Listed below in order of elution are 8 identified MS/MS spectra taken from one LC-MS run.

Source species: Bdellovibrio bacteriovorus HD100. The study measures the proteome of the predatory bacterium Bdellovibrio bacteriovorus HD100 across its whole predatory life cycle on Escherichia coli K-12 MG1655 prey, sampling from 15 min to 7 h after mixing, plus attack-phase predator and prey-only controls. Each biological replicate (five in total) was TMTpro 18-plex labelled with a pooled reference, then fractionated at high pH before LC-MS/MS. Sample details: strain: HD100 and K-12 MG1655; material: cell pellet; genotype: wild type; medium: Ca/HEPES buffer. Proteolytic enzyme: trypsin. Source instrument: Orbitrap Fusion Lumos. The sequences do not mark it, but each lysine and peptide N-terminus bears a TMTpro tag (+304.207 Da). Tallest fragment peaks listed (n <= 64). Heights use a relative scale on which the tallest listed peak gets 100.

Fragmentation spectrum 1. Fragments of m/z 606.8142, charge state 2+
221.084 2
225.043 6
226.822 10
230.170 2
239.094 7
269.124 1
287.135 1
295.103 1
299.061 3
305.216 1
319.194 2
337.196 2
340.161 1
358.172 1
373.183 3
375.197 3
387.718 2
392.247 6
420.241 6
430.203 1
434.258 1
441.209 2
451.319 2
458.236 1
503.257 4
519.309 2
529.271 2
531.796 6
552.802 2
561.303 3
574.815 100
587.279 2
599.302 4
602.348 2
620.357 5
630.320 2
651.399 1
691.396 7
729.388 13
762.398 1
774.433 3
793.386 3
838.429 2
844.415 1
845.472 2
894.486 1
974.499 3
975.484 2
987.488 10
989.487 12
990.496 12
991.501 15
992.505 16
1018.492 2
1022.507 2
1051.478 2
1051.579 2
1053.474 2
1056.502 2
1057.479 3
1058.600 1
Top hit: DVTAM(+15.99)AER (prob. 90%)
Modified residues: oxidation on M5 | Mass error: -0.2 ppm | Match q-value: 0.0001 | From protein: RNA polymerase sigma factor SigA (rpoD, Q6MR57) | Protein's organism: Bdellovibrio bacteriovorus
Peaks accounted for: y2-NH3 at 287.14, intact tag at 305.22, y3-NH3 at 358.17, y3 at 375.20, a1 at 392.25, b1 at 420.24, y4-CH4SO at 458.24, b2 at 519.31, y5-CH4SO at 529.27, prec-CH4SO 2+ at 574.82, b3-H2O at 602.35, b3 at 620.36, y6-CH4SO at 630.32, b4 at 691.40, y7-CH4SO at 729.39, b5-CH4SO at 774.43, y7 at 793.39, b5 at 838.43, b6-CH4SO at 845.47

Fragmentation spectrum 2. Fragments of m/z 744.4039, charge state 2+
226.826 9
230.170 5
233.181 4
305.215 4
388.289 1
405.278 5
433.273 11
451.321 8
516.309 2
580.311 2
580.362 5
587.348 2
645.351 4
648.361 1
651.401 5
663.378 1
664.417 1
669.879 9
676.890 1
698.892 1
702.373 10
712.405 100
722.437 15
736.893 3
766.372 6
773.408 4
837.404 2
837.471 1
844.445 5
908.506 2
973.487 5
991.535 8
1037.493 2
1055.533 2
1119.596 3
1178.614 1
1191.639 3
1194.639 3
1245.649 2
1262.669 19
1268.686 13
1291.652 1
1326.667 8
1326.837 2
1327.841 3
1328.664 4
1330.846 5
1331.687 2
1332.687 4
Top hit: QM(+15.99)ADAAEK (prob. 99%)
Modified residues: oxidation on M2 | Mass error: -1.0 ppm | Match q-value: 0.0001 | From protein: Putative hydrolase (Bd0978, Q6MP85) | Protein's organism: Bdellovibrio bacteriovorus
Peaks accounted for: intact tag at 305.22, a1 at 405.28, b1 at 433.27, y1 at 451.32, b2-CH4SO at 516.31, b2 at 580.31, y2 at 580.36, b3-CH4SO at 587.35, y3 at 651.40, b4-CH4SO at 702.37, prec-CH4SO 2+ at 712.41, y4 at 722.44, b4 at 766.37, b5-CH4SO at 773.41, b5 at 837.40, y5 at 837.47, b6-CH4SO at 844.45, y6 at 908.51, b7-CH4SO at 973.49, y7-CH4SO at 991.54, b7 at 1037.49, y7 at 1055.53

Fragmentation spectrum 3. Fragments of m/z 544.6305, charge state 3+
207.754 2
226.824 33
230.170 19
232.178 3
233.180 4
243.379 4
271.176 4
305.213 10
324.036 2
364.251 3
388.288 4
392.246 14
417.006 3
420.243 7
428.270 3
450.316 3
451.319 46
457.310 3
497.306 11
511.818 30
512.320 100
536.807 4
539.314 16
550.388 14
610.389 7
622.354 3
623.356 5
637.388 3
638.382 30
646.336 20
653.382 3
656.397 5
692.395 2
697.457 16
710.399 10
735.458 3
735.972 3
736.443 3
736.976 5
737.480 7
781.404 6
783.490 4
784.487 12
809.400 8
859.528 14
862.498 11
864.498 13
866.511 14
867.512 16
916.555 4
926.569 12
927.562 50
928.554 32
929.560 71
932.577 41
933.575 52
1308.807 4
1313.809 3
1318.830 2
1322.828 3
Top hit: DPEYLGDSK (prob. 90%)
Modified residues: only the fixed ones | Mass error: -0.2 ppm | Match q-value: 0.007 | From protein: Lipoprotein (Bd0415, Q6MQP5) | Protein's organism: Bdellovibrio bacteriovorus
Peaks accounted for: intact tag at 305.21, a1 at 392.25, b1 at 420.24, y1 at 451.32, b3 at 646.34, y3 at 653.38, y4-H2O at 692.40, y4 at 710.40, a4 at 781.40, b4 at 809.40

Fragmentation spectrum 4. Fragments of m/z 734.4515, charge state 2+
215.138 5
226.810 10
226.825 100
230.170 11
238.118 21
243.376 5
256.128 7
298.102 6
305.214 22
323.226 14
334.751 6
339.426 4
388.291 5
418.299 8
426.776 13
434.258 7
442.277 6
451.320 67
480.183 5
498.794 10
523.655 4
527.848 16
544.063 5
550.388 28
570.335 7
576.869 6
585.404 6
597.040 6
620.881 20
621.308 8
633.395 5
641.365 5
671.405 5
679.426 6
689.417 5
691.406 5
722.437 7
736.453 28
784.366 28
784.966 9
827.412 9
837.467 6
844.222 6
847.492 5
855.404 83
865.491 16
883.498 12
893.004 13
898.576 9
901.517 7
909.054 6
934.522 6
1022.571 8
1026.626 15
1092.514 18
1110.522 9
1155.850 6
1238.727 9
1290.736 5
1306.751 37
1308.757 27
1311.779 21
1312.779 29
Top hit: HQALELLALR (prob. 90%)
Modified residues: only the fixed ones | Mass error: -0.6 ppm | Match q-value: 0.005 | From protein: Putative helicase/SNF2 family domain protein (Bd1666, Q6MMG5) | Protein's organism: Bdellovibrio bacteriovorus
Peaks accounted for: intact tag at 305.21, b1 at 442.28, b6 2+ at 498.79, b2 at 570.34, y5 at 585.40, b3 at 641.37, b4-H2O at 736.45, b5-H2O at 865.49, b5 at 883.50, y8 at 898.58, y9 at 1026.63

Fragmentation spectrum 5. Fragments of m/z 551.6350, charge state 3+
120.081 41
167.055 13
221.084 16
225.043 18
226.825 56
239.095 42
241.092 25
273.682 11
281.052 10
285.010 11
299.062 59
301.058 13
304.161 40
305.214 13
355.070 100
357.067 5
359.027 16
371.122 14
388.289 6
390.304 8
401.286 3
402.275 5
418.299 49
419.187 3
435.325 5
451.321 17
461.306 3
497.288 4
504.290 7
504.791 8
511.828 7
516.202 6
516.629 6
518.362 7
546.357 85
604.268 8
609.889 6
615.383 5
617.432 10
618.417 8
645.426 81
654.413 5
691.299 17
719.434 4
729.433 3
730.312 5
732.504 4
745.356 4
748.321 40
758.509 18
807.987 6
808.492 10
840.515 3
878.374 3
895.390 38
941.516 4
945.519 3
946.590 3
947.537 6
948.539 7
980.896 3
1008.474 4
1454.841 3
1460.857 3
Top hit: IQVLFGSANDER (prob. 99%)
Modified residues: only the fixed ones | Mass error: -1.4 ppm | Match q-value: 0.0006 | From protein: Phosphoribosylaminoimidazole carboxylase catalytic subunit (purE, Q6MIY6) | Protein's organism: Bdellovibrio bacteriovorus
Peaks accounted for: immonium F at 120.08, y2 at 304.16, intact tag at 305.21, a1 at 390.30, b1 at 418.30, y3 at 419.19, y4-NH3 at 516.20, a2 at 518.36, b2 at 546.36, y5 at 604.27, a3 at 617.43, b3 at 645.43, y6 at 691.30, y7-H2O at 730.31, y7 at 748.32, b4 at 758.51, y8 at 895.39, y9 at 1008.47

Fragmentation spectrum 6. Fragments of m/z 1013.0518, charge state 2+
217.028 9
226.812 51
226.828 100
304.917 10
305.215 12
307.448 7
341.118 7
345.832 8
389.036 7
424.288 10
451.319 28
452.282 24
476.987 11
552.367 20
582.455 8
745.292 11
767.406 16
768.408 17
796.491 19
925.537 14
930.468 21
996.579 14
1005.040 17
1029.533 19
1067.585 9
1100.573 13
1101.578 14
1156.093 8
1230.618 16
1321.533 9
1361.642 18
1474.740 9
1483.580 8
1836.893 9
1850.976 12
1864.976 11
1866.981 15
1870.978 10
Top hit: FSNNYVAEMLTK (prob. 99%)
Modified residues: only the fixed ones | Mass error: -0.4 ppm | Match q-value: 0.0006 | From protein: D-Ala-D-Ala carboxypeptidase 3 (S13) family (dacB, Q6MIC0) | Protein's organism: Bdellovibrio bacteriovorus
Peaks accounted for: intact tag at 305.22, a1 at 424.29, y1 at 451.32, b1 at 452.28, y2 at 552.37, b4 at 767.41, y4 at 796.49, y5 at 925.54, b5 at 930.47, y6 at 996.58, b6 at 1029.53, b7 at 1100.57, b7 M+1 at 1101.58

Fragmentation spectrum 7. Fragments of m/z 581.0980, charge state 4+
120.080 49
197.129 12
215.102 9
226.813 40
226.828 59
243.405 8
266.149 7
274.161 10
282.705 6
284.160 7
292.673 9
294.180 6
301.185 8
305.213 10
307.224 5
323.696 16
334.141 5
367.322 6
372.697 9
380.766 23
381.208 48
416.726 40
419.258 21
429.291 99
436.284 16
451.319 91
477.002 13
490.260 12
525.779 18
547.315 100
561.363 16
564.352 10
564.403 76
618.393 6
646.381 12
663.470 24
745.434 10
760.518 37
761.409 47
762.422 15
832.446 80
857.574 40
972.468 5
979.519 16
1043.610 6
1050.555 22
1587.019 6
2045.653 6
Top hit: NQVDAFALTSLPPVIK (prob. 99%)
Modified residues: only the fixed ones | Mass error: -1.0 ppm | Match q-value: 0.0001 | From protein: Putative dehydrogenase (Bd3160, Q6MIJ6) | Protein's organism: Bdellovibrio bacteriovorus
Peaks accounted for: immonium F at 120.08, PV internal at 197.13, VD internal at 215.10, y2 2+ at 282.71, PPV internal at 294.18, intact tag at 305.21, DAF internal at 334.14, y4 2+ at 380.77, b1 at 419.26, y5 2+ at 429.29, y1 at 451.32, b2 at 547.32, y2 at 564.40, a3 at 618.39, b3 at 646.38, y3 at 663.47, y4 at 760.52, b4 at 761.41, b5 at 832.45, y5 at 857.57, b6 at 979.52, b7 at 1050.56

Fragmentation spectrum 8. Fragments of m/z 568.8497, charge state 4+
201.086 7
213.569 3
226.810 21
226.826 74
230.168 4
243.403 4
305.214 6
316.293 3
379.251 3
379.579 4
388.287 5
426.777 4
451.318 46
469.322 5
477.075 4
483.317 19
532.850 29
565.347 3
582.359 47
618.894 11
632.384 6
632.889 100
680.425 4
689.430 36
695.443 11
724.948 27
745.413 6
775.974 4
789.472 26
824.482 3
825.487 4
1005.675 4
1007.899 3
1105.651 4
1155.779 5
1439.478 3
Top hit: DKIVAELAELMK (prob. 99%)
Modified residues: only the fixed ones | Mass error: +0.1 ppm | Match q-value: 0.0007 | From protein: DNA gyrase subunit A (gyrA, Q6MRR7) | Protein's organism: Bdellovibrio bacteriovorus
Peaks accounted for: AE internal at 201.09, intact tag at 305.21, b2 2+ at 426.78, y1 at 451.32, b3 2+ at 483.32, b4 2+ at 532.85, y2 at 582.36, b6 2+ at 632.89, b7-H2O 2+ at 680.43, b7 2+ at 689.43, y3 at 695.44, b8 2+ at 724.95, b9 2+ at 789.47, y4 at 824.48